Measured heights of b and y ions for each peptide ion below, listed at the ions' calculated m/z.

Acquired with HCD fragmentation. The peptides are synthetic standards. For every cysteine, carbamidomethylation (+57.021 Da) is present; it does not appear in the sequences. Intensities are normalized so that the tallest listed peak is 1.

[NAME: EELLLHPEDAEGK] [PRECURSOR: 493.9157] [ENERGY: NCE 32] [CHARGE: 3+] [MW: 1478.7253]
#mass/charge	Rel. Int.	assignment
147.113	0.040	y1
204.134	0.180	y2
259.092	0.070	b2
333.177	0.030	y3
372.177	0.010	b3
373.172	0.080	y7++
404.214	0.070	y4
441.701	0.440	y8++
498.243	0.120	y9++
519.241	0.070	y5
554.785	0.250	y10++
611.327	0.160	y11++
648.284	0.050	y6
745.336	1.000	y7
882.395	0.090	y8
995.479	0.030	y9
$$$$

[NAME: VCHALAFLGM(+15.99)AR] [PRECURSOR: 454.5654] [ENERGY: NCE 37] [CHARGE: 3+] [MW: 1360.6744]
#mass/charge	Rel. Int.	assignment
175.119	0.259	y1
246.156	0.155	y2
260.106	0.034	b2
282.152	0.034	y5++
393.191	0.034	y3
397.165	0.328	b3
450.213	1.000	y4
468.202	0.448	b4
563.297	0.396	y5
581.286	0.276	b5
652.324	0.310	b6
710.365	0.052	y6
781.403	0.034	y7
799.392	0.052	b7
$$$$

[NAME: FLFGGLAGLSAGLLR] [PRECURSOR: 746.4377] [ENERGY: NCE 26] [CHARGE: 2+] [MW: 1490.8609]
#mass/charge	Rel. Int.	assignment
175.119	0.080	y1
261.160	0.570	b2
288.203	0.060	y2
401.287	0.020	y3
408.228	0.110	b3
458.309	0.150	y4
465.250	0.050	b4
514.317	0.050	y11++
522.271	0.110	b5
529.346	0.260	y5
542.827	0.030	y12++
616.378	1.000	y6
635.355	0.170	b6
672.904	0.050	y14++
706.392	0.140	b7
729.462	0.150	y7
763.414	0.060	b8
786.483	0.900	y8
857.520	0.860	y9
876.498	0.060	b9
963.530	0.050	b10
970.604	0.160	y10
1027.626	0.240	y11
1034.567	0.020	b11
1084.647	0.580	y12
1231.716	0.500	y13
$$$$

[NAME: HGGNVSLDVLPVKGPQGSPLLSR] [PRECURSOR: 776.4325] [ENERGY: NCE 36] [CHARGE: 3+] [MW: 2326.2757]
#mass/charge	Rel. Int.	assignment
175.119	0.100	y1
195.088	0.240	b2
252.109	0.040	b3
262.151	0.050	y2
276.630	0.030	b6++
333.172	0.020	b7++
366.152	0.130	b4
375.235	0.030	y3
390.685	0.070	b8++
440.220	0.040	b9++
465.220	0.270	b5
477.772	0.080	y9++
488.319	0.010	y4
506.283	0.020	y10++
552.253	0.130	b6
570.330	0.300	y11++
585.372	0.170	y5
619.864	0.030	y12++
665.337	0.090	b7
668.391	0.150	y13++
672.404	0.060	y6
687.380	0.020	b14++
724.933	0.030	y14++
729.425	0.240	y7
780.363	0.660	b8
857.484	0.080	y8
879.432	0.410	b9
932.039	0.010	y18++
954.537	0.410	y9
981.573	0.020	y19++
992.516	0.300	b10
1011.558	1.000	y10
1089.569	0.020	b11
1095.616	0.020	y22++
1139.653	0.250	y11
1188.637	0.030	b12
1238.722	0.080	y12
1335.774	0.410	y13
1448.858	0.040	y14
1547.927	0.010	y15
1662.954	0.010	y16
$$$$

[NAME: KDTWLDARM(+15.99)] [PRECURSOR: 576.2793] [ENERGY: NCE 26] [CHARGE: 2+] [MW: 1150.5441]
#mass/charge	Rel. Int.	assignment
166.053	0.128	y1
244.129	0.404	b2
322.154	0.043	y2
345.177	0.170	b3
393.191	1.000	y3
404.195	0.021	y6++
493.756	0.149	b8++
508.218	0.447	y4
531.256	0.149	b4
621.302	0.575	y5
644.340	0.149	b5
759.367	0.681	b6
807.382	0.404	y6
830.404	0.043	b7
908.429	0.787	y7
986.505	0.064	b8
1023.456	0.936	y8
$$$$

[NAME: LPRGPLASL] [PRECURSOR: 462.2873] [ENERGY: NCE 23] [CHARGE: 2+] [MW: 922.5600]
#mass/charge	Rel. Int.	assignment
132.102	0.260	y1
211.144	0.020	b2
219.134	0.710	y2
290.171	0.090	y3
317.705	0.020	b6++
353.224	0.090	b7++
367.245	0.020	b3
396.740	0.290	b8++
405.745	0.150	y8++
521.319	0.040	b5
634.404	0.290	b6
705.441	1.000	b7
713.430	0.040	y7
792.473	0.430	b8
810.483	0.160	y8
$$$$

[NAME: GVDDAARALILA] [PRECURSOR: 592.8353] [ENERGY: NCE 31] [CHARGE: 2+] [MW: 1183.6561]
#mass/charge	Rel. Int.	assignment
157.097	0.120	b2
203.139	0.560	y2
272.124	0.050	b3
316.223	0.030	y3
343.167	0.020	b7++
378.685	0.140	b8++
387.151	0.020	b4
435.227	0.140	b9++
458.188	0.010	b5
491.769	0.040	b10++
529.225	0.010	b6
656.445	0.030	y6
685.326	0.050	b7
727.482	0.070	y7
756.363	0.170	b8
798.520	0.050	y8
869.448	0.600	b9
913.547	0.070	y9
982.532	1.000	b10
1028.573	0.170	y10
1095.616	0.030	b11
$$$$

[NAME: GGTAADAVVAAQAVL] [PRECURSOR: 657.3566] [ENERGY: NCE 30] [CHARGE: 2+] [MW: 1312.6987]
#mass/charge	Rel. Int.	assignment
132.102	0.933	y1
216.098	0.367	b3
231.170	1.000	y2
287.135	0.333	b4
358.172	0.400	b5
473.199	0.167	b6
544.236	0.400	b7
643.305	0.633	b8
742.373	0.533	b9
813.410	0.533	b10
884.447	0.533	b11
1012.506	0.233	b12
1083.543	0.733	b13
$$$$

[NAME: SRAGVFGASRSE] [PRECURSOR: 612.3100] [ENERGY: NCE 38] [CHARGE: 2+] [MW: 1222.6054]
#mass/charge	Rel. Int.	assignment
148.060	0.314	y1
235.092	0.714	y2
244.140	0.714	b2
315.178	0.143	b3
338.182	0.057	b7++
372.199	0.171	b4
373.701	0.057	b8++
377.180	0.057	y7++
391.194	0.114	y3
417.217	0.029	b9++
471.267	0.371	b5
478.226	0.171	y4
495.267	0.914	b10++
538.783	0.314	b11++
549.263	0.171	y5
568.794	0.143	y11++
606.284	0.857	y6
618.336	0.343	b6
675.357	0.428	b7
746.394	0.428	b8
753.353	1.000	y7
833.426	0.229	b9
852.421	0.200	y8
909.442	0.514	y9
980.480	0.886	y10
$$$$

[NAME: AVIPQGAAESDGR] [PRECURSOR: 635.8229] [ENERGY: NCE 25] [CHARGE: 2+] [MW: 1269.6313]
#mass/charge	Rel. Int.	assignment
171.113	0.080	b2
232.140	0.020	y2
284.197	0.060	b3
494.228	1.000	y10++
550.770	0.140	y11++
634.279	0.020	y6
762.338	0.050	y8
890.396	0.010	y9
987.449	0.300	y10
$$$$